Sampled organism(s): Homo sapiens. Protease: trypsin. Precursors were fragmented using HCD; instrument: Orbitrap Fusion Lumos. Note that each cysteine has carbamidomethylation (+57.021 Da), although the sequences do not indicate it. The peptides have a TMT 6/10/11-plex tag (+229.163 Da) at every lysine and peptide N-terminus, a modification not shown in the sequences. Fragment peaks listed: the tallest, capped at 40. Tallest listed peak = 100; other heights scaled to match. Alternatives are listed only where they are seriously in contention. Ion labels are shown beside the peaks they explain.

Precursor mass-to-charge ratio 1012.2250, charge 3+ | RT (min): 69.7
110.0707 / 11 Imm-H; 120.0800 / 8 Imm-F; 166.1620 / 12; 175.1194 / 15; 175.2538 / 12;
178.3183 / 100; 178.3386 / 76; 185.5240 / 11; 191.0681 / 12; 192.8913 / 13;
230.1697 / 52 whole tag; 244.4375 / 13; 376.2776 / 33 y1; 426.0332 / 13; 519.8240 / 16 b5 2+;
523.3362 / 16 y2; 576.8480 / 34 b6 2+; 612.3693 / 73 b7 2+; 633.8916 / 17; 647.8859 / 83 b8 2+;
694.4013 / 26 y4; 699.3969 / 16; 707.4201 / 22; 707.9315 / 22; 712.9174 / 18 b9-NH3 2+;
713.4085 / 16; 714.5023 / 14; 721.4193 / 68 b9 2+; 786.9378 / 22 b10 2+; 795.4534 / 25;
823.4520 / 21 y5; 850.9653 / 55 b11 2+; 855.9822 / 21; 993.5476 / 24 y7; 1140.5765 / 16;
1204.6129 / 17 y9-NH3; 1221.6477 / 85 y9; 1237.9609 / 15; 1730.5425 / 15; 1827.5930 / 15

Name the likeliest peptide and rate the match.
- SKLNHNAAFMQIPMGLEGNFK	99%

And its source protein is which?
Elongation factor G, mitochondrial (GFM1, Q96RP9), residues 192 to 212.

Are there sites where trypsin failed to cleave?
The peptide has 1, after K2.

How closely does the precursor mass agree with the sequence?
The calculated value is m/z 1012.2240, and the resulting error is +1.0 ppm.